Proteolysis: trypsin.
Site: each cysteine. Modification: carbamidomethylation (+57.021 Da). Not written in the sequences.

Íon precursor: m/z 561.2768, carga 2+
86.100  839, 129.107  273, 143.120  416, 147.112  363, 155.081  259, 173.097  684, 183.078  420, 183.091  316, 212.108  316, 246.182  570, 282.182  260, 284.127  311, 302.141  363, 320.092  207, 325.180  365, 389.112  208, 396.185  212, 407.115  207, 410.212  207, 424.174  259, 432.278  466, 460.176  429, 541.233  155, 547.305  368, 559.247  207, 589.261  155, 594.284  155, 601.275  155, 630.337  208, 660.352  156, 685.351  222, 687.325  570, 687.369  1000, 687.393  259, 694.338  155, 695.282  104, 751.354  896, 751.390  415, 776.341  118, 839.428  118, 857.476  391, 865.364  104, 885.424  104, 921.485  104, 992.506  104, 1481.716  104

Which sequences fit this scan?
EAGLGM[Oxidation]DSVVK
Confidence: 0.99

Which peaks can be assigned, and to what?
{"y1": 147.112, "y2": 246.182, "y4": 432.278, "y5": 547.305, "y6": 694.338, "y7": 751.354, "y9": 921.485, "y10": 992.506, "b2-H2O": 183.078, "internal GM[Oxidation]D": 320.092}

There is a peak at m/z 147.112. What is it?
The peak at m/z 147.112 is assigned to y1, which represents the last residue (K), charge 1+.

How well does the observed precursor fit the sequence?
Compared with the calculated m/z (561.2790), the error amounts to -3.9 ppm.

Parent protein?
RutC family protein HP_0944 (HP_0944, O25598, Helicobacter pylori), residues 64 to 74.